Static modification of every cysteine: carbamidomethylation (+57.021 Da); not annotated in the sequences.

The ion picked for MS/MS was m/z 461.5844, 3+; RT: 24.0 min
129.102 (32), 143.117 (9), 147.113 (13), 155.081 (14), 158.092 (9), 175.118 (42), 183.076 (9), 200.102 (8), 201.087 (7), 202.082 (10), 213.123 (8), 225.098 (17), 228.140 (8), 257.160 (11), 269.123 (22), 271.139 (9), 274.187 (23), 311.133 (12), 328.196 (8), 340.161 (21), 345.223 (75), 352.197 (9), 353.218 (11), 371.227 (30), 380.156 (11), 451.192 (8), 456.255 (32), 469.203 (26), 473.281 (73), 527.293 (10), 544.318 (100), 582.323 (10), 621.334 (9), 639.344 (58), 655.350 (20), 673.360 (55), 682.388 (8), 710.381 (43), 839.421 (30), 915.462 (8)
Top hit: KLEPGGGAEAQAVR (0.99)
Monoisotopic mass: 1381.7314 Da
Protein's organism: Homo sapiens
Neutral mass: 1381.731 Da
Explained peaks: y1+ at 175.118; y2+ at 274.187; y3+ at 345.223; y4+ at 473.281; y5+ at 544.318; y6+ at 673.360; y10+ at 915.462; b3+ at 371.227; b6+ at 582.323; b7+ at 639.344; b8+ at 710.381; b9+ at 839.421; y1-NH3+ at 158.092; y2-NH3+ at 257.160; y3-NH3+ at 328.196; y4-NH3+ at 456.255; y5-NH3+ at 527.293; y6-H2O+ at 655.350; b3-H2O+ at 353.218; b7-H2O+ at 621.334; a8+ at 682.388; internal PG at 155.081; internal AE-H2O at 183.076; internal AQ at 200.102; internal AE at 201.087; internal PGGG at 269.123; internal AQA at 271.139; internal PGGGA at 340.161; internal PGGGAE at 469.203

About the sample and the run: Origin (species): Homo sapiens. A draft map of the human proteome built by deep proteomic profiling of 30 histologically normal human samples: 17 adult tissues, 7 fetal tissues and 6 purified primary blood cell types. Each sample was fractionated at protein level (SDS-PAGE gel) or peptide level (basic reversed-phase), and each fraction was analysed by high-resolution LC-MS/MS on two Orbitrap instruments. Peptide fragmentation: HCD.